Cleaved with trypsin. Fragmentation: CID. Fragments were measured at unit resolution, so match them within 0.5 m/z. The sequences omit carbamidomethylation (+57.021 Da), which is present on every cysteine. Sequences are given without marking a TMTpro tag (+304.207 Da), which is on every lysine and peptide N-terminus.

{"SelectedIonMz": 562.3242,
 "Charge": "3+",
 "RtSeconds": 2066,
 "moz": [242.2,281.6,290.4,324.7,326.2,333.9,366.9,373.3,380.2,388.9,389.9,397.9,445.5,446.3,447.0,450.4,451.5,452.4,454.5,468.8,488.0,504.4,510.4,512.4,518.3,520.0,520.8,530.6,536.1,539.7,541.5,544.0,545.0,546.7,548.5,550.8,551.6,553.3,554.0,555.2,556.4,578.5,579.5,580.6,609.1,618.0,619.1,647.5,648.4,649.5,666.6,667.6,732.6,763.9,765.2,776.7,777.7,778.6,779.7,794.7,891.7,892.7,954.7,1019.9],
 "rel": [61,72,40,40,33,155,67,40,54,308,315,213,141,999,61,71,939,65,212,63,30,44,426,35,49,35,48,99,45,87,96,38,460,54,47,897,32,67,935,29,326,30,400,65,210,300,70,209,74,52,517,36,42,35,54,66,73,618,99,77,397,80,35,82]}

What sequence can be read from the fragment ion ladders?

The precursor's neutral mass is 1683.951 Da, given m/z 562.3242 and charge 3+.

y ions, from the C-terminus, starting at water plus a proton (19.018):
y1 451.5: +432.5 = K(+304.21)
y2 579.5: +128.0 = Q
y3 666.6: +87.1 = S
y4 794.7: +128.1 = Q
Beyond the last y ion, up to the whole peptide (MH+): 890.3 = an unassigned stretch

b ladder, read from the N-terminal end, beginning with a proton (1.007):
b2 548.5: +547.5 = possibly D + Q, or E + N, or G + W, or R + S, after taking off the terminal +304.21 (order not shown)
b3 647.5: +99.0 = V
b4 778.6: +131.1 = M
b5 891.7: +113.1 = L/I
b6 1019.9: +128.2 = Q
From the last b ion to the whole peptide (MH+, less water): 647.0 = an unassigned stretch

These steps get as far as (547.5 Da)VMLQSQK, leaving the gaps open. L stands for leucine or isoleucine, which have the same mass.

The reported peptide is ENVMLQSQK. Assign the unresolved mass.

Gap 547.5 -> [TMTpro]-EN (547.293)
Total: 1683.947 Da calculated, 1683.951 Da from the precursor.

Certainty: confident, 99%
Interpreted peaks: 333.9 y3^2; 389.9 b4^2; 397.9 y4^2; 445.5 y5-H2O^2; 446.3 b5^2; 451.5 y1; 452.4 y1 M+1; 454.5 y5^2; 510.4 b6^2; 520.0 y6^2; 545.0 b7-H2O^2; 548.5 b2; 554.0 b7^2; 556.4 precursor-H2O^3; 579.5 y2; 580.6 y2 M+1; 609.1 b8-H2O^2; 647.5 b3; 648.4 b3 M+1; 666.6 y3; 667.6 y3 M+1; 778.6 b4; 779.7 b4 M+1; 794.7 y4; 891.7 b5; 892.7 b5 M+1; 1019.9 b6